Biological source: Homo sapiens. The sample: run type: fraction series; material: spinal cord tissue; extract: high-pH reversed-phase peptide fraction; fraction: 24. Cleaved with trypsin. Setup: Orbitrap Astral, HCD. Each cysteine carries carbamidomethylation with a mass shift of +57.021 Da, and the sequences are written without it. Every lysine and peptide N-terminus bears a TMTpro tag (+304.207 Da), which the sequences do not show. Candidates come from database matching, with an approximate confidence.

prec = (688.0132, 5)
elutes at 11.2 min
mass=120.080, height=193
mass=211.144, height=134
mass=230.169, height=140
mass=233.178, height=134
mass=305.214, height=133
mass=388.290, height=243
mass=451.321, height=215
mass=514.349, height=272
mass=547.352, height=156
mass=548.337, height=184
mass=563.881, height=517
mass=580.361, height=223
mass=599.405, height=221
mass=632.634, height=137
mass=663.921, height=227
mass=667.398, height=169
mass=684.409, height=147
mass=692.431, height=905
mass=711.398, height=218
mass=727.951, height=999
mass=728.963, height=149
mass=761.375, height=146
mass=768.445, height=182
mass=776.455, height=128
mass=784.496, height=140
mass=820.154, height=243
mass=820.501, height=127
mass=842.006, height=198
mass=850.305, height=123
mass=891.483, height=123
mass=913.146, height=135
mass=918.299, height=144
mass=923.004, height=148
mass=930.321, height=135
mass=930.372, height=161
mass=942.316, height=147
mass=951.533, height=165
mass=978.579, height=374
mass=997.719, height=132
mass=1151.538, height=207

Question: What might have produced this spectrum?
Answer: RLNIIIVAEGAIDTQNKPITSEK (prob. 99%)

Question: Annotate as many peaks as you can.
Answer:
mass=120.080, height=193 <?>
mass=211.144, height=134 <int PI>
mass=230.169, height=140 <?>
mass=233.178, height=134 <?>
mass=305.214, height=133 <cleaved tag>
mass=388.290, height=243 <?>
mass=451.321, height=215 <y1>
mass=514.349, height=272 <b6^2>
mass=547.352, height=156 <int NK>
mass=548.337, height=184 <?>
mass=563.881, height=517 <b7^2>
mass=580.361, height=223 <y2>
mass=599.405, height=221 <b8^2>
mass=632.634, height=137 <?>
mass=663.921, height=227 <b9^2>
mass=667.398, height=169 <y3>
mass=684.409, height=147 <precursor-H2O^5>
mass=692.431, height=905 <b10^2>
mass=711.398, height=218 <?>
mass=727.951, height=999 <b11^2>
mass=728.963, height=149 <?>
mass=761.375, height=146 <?>
mass=768.445, height=182 <y4>
mass=776.455, height=128 <int TQNK>
mass=784.496, height=140 <b12^2>
mass=820.154, height=243 <b17^3>
mass=820.501, height=127 <?>
mass=842.006, height=198 <b13^2>
mass=850.305, height=123 <?>
mass=891.483, height=123 <?>
mass=913.146, height=135 <?>
mass=918.299, height=144 <?>
mass=923.004, height=148 <?>
mass=930.321, height=135 <?>
mass=930.372, height=161 <?>
mass=942.316, height=147 <?>
mass=951.533, height=165 <?>
mass=978.579, height=374 <y6>
mass=997.719, height=132 <?>
mass=1151.538, height=207 <?>

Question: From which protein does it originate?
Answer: ATP-dependent 6-phosphofructokinase, platelet type (PFKP, Q01813), residues 265 to 287.

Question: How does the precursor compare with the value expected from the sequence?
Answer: Error +0.4 ppm vs. calculated m/z 688.0129.

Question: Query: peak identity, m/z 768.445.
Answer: The ion y4 gives the peak at m/z 768.445; it corresponds to the last 4 residues (TSEK), charge 1+.